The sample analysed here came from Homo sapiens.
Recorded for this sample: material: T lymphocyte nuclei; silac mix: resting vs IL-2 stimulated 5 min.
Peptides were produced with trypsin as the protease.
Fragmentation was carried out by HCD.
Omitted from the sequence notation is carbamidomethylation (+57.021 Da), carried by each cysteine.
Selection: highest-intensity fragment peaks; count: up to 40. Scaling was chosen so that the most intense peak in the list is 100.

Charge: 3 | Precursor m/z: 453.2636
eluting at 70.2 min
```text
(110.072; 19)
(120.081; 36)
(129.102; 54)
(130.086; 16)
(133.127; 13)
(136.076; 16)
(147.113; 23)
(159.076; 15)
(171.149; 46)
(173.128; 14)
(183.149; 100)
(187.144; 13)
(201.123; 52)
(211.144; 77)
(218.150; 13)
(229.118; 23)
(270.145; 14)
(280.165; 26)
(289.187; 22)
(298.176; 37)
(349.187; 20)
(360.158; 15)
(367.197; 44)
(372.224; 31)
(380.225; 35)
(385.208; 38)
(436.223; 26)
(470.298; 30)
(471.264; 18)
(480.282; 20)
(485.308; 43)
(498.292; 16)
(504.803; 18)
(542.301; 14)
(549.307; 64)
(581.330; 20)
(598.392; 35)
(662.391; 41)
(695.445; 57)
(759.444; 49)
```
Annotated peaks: 147.113: y1, 218.150: y2, 289.187: y3, 436.223: y4, 549.307: y5, 662.391: y6, 759.444: y7, 380.225: y7 2+, 211.144: b2, 298.176: b3, 385.208: b4, 498.292: b5, 129.102: y1-H2O, 130.086: y1-NH3, 201.123: y2-NH3, 372.224: y4-CH4SO, 485.308: y5-CH4SO, 598.392: y6-CH4SO, 695.445: y7-CH4SO, 280.165: b3-H2O, 367.197: b4-H2O, 480.282: b5-H2O, 581.330: b6-H2O, 183.149: a2, 470.298: a5, 471.264: internal PLIM[Oxidation], 542.301: internal PLIM[Oxidation]A
Possible peptides:
  PLSSLTPLIM[Oxidation]AAK (high)
Mods: oxidation on M10
Elemental formula: C61H108N14O18S
Precursor error: +0.2 ppm
Cleavages seen: 11 of 12
Precursor neutral mass: 1356.769 Da
Order not shown by the fragments: P1-L2